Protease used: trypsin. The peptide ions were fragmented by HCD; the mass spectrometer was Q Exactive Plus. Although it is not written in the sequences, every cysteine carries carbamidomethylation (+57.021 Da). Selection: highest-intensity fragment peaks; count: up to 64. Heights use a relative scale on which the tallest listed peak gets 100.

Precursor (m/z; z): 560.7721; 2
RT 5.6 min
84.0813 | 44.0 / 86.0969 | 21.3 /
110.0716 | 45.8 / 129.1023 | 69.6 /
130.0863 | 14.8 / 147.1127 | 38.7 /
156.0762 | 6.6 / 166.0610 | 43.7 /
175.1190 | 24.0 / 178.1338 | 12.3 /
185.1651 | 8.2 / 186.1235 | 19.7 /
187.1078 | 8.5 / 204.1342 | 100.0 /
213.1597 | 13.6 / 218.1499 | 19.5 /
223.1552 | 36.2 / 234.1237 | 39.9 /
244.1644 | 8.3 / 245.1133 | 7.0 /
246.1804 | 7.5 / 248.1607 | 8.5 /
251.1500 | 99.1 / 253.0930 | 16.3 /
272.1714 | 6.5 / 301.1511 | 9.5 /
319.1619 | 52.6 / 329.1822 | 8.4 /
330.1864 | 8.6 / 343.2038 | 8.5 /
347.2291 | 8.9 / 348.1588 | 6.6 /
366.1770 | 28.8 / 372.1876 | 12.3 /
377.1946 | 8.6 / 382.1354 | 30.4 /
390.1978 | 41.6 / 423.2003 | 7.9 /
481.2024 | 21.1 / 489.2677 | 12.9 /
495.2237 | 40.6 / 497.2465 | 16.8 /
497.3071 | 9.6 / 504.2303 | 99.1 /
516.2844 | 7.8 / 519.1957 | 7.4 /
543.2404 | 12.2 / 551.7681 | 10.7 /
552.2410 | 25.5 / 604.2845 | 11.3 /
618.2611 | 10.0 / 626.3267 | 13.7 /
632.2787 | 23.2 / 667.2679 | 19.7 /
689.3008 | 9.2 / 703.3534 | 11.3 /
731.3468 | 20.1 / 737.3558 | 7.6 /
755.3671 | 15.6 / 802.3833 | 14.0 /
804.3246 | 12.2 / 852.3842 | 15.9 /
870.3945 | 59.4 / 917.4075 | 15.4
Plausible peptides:
1. LHDEHVAN[+0.9840]GK	99%
Modifications: deamidation on N8 | Formula: C47H73N15O17 | Calculated mass: 1119.5309 Da | Precursor mass error: -1.1 ppm | Intensity explained: 74% | Bond coverage: 9 of 9 | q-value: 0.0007
Identified fragments: 84.0813 -> imm(K-NH3); 86.0969 -> imm(L/I); 110.0716 -> imm(H); 129.1023 -> y1-H2O; 130.0863 -> y1-NH3; 147.1127 -> y1; 186.1235 -> y2-H2O; 187.1078 -> y2-NH3; 204.1342 -> y2; 223.1552 -> a2; 251.1500 -> b2; 253.0930 -> internal HD; 301.1511 -> y3-H2O; 319.1619 -> y3; 366.1770 -> b3; 372.1876 -> y4-H2O; 382.1354 -> internal HDE; 390.1978 -> y4; 423.2003 -> internal HVAN[+0.9840]; 481.2024 -> internal DEHV; 489.2677 -> y5; 495.2237 -> b4; 504.2303 -> y9++; 519.1957 -> internal HDEH; 551.7681 -> p-H2O++; 604.2845 -> a5; 626.3267 -> y6; 632.2787 -> b5; 703.3534 -> a6; 731.3468 -> b6; 737.3558 -> y7-H2O; 755.3671 -> y7; 802.3833 -> b7; 852.3842 -> y8-H2O; 870.3945 -> y8; 917.4075 -> b8